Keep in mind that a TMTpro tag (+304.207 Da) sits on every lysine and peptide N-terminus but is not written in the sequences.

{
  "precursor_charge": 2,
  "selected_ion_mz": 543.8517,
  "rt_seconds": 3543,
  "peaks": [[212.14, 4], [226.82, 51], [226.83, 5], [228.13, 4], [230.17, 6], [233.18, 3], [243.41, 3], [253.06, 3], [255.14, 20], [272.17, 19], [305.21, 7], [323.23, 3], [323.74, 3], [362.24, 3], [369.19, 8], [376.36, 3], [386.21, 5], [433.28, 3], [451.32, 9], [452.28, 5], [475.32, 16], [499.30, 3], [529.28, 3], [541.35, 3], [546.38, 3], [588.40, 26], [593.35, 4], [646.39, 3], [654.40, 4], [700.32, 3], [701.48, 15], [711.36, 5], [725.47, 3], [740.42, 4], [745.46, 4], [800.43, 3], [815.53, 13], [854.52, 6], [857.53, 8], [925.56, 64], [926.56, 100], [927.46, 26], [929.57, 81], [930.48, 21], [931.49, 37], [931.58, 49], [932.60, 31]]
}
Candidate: GLILNPR [very strong, 99%]
Monoisotopic mass: 1085.6882 Da
Precursor mass error: +0.6 ppm
Share of listed intensity explained: 20%
Backbone bonds with an ion: 5 of 6
From protein: Putative mechano-sensitive ion channel (Bd0157, Q6MRD1)
Taxon: Bdellovibrio bacteriovorus
Measured neutral mass: 1085.689 Da
Order not fixed by the main ion series: P6-R7
Peak identities: 272.17 y2 | 386.21 y3 | 499.30 y4 | 725.47 y6 | 362.24 b1 | 475.32 b2 | 588.40 b3 | 701.48 b4 | 815.53 b5 | 255.14 y2-NH3 | 369.19 y3-NH3 | 305.21 whole tag

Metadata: Organism(s): Bdellovibrio bacteriovorus HD100. Recorded for this sample: strain: HD100 and K-12 MG1655; material: cell pellet; genotype: wild type; medium: Ca/HEPES buffer. The proteins underwent trypsin digestion. The measurements were made on Orbitrap Fusion Lumos.